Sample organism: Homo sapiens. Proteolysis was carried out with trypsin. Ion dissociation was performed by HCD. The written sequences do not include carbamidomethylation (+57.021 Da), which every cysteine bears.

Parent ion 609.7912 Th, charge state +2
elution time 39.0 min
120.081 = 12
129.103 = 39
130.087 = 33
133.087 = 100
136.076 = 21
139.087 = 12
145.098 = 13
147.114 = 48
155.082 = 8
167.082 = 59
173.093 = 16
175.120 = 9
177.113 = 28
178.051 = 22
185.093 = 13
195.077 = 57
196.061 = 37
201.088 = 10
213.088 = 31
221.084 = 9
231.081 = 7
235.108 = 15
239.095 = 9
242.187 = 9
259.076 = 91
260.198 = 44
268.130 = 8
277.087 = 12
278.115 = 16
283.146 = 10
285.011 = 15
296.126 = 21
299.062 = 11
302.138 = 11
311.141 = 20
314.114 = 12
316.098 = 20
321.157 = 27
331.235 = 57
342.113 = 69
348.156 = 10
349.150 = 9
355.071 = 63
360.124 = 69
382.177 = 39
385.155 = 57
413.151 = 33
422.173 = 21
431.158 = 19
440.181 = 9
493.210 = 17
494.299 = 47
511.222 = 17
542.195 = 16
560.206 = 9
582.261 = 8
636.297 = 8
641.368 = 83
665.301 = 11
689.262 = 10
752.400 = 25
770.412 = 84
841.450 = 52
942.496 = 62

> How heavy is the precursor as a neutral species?
Taking the proton mass 1.00728 off the m/z and then multiplying by 2 gives 1217.568 Da.

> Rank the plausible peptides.
1. EM(ox)TAEFYALK | 0.99

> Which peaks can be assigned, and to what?
imm(F) 120.081, y1-H2O 129.103, y1-NH3 130.087, imm(Y) 136.076, int TA-CO 145.098, y1 147.114, int TA-H2O 155.082, int TA 173.093, int AE 201.088, b2-CH4SO 213.088, int YA 235.108, y2-H2O 242.187, b2-H2O 259.076, y2 260.198, b2 277.087, int FY-CO 283.146, int TAE 302.138, int FY 311.141, y3 331.235, int AEF 348.156, b3-H2O 360.124, int FYA 382.177, int EFY-H2O 422.173, b4-H2O 431.158, int EFY 440.181, y4 494.299, int AEFY 511.222, b5-H2O 560.206, y5 641.368, y6-H2O 752.400, y6 770.412, y7 841.450, y8 942.496

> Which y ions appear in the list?
y1, y2, y3, y4, y5, y6, y7 and y8.

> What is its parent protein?
Transformation/transcription domain-associated protein (TRRAP, Q9Y4A5), residues 3116 to 3125.

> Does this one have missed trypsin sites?
No missed sites.

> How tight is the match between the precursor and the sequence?
The m/z should be 609.7892 in theory, so the error is +3.3 ppm.